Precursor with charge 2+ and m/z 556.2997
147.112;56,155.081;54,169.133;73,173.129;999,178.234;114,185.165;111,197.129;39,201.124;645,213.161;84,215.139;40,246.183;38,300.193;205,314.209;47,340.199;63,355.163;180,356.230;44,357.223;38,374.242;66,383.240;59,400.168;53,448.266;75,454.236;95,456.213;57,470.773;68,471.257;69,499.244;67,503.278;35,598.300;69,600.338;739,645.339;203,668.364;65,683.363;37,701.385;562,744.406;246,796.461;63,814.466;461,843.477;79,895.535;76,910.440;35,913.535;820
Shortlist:
* GGGPVVFDHVK (90%)
Modifications: none
Molecular formula: C51H78N14O14
Calculated monoisotopic mass: 1110.5822 Da
Error: +2.4 ppm
Explained intensity: 11%
Backbone bonds with an ion: 7 of 10
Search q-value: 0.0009
From protein: Uncharacterized protein (I4F81_004826, A0ACC3BWI9)
Location: 40-50
Observed mass: 1110.585 Da
Residues the ladder does not order: F7-D8
Marked peaks: y1 (147.112); y2 (246.183); y3 (383.240); y8(2+) (470.773); y5 (645.339); y6 (744.406); y7 (843.477)

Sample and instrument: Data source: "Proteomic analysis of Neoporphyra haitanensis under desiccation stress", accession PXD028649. Taxonomy: Pyropia haitanensis. Sample details: material: thalli; treatment: desiccation to 5% relative water content. The enzyme used for digestion was trypsin. For these measurements the instrument was Orbitrap Fusion Lumos and fragmentation was done by HCD.